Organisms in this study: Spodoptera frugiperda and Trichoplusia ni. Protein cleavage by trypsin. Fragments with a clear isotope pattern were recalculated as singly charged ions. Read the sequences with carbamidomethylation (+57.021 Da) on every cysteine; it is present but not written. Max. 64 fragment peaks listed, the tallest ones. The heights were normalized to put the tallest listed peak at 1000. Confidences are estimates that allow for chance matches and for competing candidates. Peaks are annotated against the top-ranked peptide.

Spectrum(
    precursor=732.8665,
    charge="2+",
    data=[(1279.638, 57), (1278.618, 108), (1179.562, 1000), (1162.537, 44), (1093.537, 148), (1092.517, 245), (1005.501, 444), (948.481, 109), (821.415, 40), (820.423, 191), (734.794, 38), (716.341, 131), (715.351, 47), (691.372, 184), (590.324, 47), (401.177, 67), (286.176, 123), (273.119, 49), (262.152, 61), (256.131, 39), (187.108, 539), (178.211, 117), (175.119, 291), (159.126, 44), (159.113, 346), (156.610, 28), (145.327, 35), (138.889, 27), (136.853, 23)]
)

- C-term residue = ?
  R, that is, arginine.

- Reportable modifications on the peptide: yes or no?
  None to report.

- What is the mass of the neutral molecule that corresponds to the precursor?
  1463.718 Da [(m/z − 1.00728) × 2].

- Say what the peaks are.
  159.113 -> a(2), 175.119 -> y(1), 187.108 -> b(2), 262.152 -> y(2), 273.119 -> int(SGQ), 286.176 -> b(3), 590.324 -> y(5), 691.372 -> y(6), 820.423 -> y(7), 948.481 -> y(8), 1005.501 -> y(9), 1092.517 -> y(10), 1162.537 -> y(11)-NH3, 1179.562 -> y(11), 1278.618 -> y(12)

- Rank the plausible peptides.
  1. SVVSSGQETNTISR | 99%

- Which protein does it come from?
  Protein split ends isoform X1 (LOC113492996, A0A7E5VE49, Trichoplusia ni), residues 2869 to 2882.